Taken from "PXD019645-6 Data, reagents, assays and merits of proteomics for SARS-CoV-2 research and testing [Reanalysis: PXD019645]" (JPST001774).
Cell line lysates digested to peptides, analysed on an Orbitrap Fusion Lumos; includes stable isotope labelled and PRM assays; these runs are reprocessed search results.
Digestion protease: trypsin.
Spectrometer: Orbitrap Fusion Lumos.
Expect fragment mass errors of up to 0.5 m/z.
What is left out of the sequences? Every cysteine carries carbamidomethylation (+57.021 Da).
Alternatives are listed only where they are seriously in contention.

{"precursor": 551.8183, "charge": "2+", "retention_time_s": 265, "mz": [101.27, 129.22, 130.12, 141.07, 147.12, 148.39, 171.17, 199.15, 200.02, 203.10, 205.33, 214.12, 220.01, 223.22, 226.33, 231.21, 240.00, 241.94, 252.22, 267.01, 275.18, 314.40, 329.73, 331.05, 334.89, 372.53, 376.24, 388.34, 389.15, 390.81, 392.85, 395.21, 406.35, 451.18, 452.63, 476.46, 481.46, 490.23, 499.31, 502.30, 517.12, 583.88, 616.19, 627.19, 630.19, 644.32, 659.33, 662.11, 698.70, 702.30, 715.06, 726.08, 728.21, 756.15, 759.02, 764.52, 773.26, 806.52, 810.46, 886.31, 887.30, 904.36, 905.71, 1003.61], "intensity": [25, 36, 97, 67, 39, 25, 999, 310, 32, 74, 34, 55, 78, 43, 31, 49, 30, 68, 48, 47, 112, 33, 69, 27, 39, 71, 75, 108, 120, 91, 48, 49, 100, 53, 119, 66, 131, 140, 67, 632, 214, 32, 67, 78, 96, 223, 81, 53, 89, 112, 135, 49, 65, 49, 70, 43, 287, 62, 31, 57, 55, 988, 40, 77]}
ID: VVMEQQLKK
Reliability: high, 99%
Close rivals: none
Molecular formula: C48H87N13O14S
Theoretical neutral mass: 1101.6216 Da
Error: +0.4 ppm
Intensity explained: 57%
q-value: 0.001
Observed mass: 1101.622 Da
Annotation: {"y(1)": 147.12, "y(2)": 275.18, "y(3)": 388.34, "y(5)": 644.32, "y(6)": 773.26, "y(7)": 904.36, "y(7)++": 452.63, "y(8)": 1003.61, "y(8)++": 502.30, "b(2)": 199.15, "b(6)": 715.06, "y(1)-NH3": 130.12, "y(4)-NH3": 499.31, "b(7)-H2O": 810.46, "a(2)": 171.17}